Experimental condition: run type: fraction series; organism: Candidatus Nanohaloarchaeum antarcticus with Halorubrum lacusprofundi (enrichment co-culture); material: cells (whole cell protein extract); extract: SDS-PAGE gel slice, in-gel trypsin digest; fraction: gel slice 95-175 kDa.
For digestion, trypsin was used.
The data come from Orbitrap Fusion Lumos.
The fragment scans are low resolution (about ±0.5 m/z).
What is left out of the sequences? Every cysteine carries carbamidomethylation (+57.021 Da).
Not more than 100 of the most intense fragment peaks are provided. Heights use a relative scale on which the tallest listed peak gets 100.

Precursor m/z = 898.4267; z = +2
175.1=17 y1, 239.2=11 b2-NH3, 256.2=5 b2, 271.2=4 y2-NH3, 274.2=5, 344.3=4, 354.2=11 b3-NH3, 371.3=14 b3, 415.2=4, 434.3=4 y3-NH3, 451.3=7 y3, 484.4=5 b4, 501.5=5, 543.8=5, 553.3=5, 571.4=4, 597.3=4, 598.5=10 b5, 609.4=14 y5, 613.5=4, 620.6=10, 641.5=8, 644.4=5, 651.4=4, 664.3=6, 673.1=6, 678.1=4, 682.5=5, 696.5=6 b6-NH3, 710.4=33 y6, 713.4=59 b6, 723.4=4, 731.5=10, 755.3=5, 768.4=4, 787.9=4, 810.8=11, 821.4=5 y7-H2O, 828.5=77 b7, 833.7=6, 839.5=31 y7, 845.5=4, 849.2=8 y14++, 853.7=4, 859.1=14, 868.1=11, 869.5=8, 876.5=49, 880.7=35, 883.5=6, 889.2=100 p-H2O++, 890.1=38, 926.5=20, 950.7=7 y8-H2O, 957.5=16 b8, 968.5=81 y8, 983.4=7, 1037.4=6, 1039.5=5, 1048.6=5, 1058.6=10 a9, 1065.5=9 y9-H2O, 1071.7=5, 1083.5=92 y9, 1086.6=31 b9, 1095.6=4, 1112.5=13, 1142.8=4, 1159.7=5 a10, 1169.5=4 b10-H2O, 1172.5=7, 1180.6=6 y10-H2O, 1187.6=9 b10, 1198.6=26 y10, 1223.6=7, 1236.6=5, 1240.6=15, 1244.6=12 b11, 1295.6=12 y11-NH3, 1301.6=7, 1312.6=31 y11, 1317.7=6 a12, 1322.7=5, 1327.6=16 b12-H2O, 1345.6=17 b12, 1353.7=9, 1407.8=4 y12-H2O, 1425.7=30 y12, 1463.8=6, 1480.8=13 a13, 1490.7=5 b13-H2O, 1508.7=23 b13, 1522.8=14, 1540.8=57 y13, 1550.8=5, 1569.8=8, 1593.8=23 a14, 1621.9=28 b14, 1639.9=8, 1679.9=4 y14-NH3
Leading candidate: VRDLNDDEETGTYIR, 0.99
Modified residues: none | Elemental formula: C74H118N22O30 | Theoretical neutral mass: 1794.8384 Da | Mass error: +0.2 ppm | Explained intensity: 68% | Cleavages seen: 14 of 14 | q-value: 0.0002 | Precursor neutral mass: 1794.839 Da